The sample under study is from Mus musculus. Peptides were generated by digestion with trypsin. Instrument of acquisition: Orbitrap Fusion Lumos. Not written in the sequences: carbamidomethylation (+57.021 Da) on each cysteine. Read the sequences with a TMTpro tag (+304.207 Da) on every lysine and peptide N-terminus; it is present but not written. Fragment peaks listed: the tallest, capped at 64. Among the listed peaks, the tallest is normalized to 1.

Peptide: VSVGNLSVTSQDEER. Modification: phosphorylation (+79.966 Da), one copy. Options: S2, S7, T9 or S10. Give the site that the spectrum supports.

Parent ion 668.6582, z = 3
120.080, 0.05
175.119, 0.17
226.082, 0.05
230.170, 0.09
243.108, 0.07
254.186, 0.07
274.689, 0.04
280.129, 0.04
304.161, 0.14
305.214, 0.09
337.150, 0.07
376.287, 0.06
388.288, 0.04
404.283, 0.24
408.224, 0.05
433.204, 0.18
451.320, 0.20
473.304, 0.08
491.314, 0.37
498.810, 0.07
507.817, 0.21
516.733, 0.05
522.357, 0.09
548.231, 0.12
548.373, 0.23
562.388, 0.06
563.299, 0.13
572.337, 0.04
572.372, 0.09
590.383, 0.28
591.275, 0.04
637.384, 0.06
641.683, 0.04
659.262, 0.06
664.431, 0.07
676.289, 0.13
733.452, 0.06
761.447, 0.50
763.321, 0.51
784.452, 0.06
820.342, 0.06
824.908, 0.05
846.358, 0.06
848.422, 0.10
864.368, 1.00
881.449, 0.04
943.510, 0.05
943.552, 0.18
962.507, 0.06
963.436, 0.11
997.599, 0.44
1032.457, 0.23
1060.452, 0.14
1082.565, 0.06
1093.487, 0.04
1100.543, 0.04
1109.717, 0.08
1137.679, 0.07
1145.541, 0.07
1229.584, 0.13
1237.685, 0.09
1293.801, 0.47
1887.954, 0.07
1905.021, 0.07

The site is S7, and the peptide is written VSVGNLS(ph)VTSQDEER. Fits S7, not T9: y7 at 864.368 and y8 at 963.436. The evidence from y6 at 763.321, y7 at 864.368 and y8 at 963.436 fits S7 and not S10. With the modification on S7 there is a fit to b2 at 491.314, b3 at 590.383 and b5 at 761.447; with it on S2 there is not.

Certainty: 0.99
Peak annotations: 175.119 y1, 304.161 y2, 305.214 intact tag, 376.287 a1, 404.283 b1, 433.204 y3, 473.304 b2-H2O, 491.314 b2, 516.733 y9-H3PO4 2+, 548.231 y4, 562.388 a3, 572.372 b3-H2O, 590.383 b3, 659.262 y5-NH3, 676.289 y5, 733.452 a5, 761.447 b5, 763.321 y6, 846.358 y7-H2O, 864.368 y7, 943.552 b7-H3PO4, 963.436 y8, 1032.457 y9-H3PO4, 1145.541 y10-H3PO4